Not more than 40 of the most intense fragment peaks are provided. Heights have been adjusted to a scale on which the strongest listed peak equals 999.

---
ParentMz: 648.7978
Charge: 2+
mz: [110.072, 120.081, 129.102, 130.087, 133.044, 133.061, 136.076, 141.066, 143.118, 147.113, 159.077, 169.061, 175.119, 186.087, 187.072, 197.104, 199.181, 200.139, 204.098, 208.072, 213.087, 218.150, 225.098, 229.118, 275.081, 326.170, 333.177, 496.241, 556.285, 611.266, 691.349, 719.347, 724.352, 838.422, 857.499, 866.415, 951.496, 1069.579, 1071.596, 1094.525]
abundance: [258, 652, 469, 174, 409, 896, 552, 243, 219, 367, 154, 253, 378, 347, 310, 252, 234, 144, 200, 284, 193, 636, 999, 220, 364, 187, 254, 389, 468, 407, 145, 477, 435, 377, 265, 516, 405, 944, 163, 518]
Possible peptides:
* ANC(cam)NLLDYDAK (confident, 99%)
PTMs: carbamidomethylation on C3; Calculated monoisotopic mass: 1295.5816 Da; Intensity explained: 32%; Backbone bonds with an ion: 7 of 10; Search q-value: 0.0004; Order not shown by the fragments: A1-N2, C3-L5
Annotated peaks:
ion	m/z
y1-H2O	129.102
y1-NH3	130.087
C(cam) immonium	133.044
Y immonium	136.076
y1	147.113
b2-NH3	169.061
b2	186.087
y2-H2O	200.139
y2	218.150
y3	333.177
y4	496.241
y5	611.266
y6	724.352

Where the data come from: Species listed for the study: Spodoptera frugiperda and Trichoplusia ni. The sample: strain: Sf21; material: cells; extract: tryptic peptides, high pH reversed-phase prefractionated; method: MaxQuant Andromeda peak list, HCD FTMS. Enzyme: trypsin. Multiply charged fragments may be listed at their singly charged m/z, since the data were charge-deconvoluted.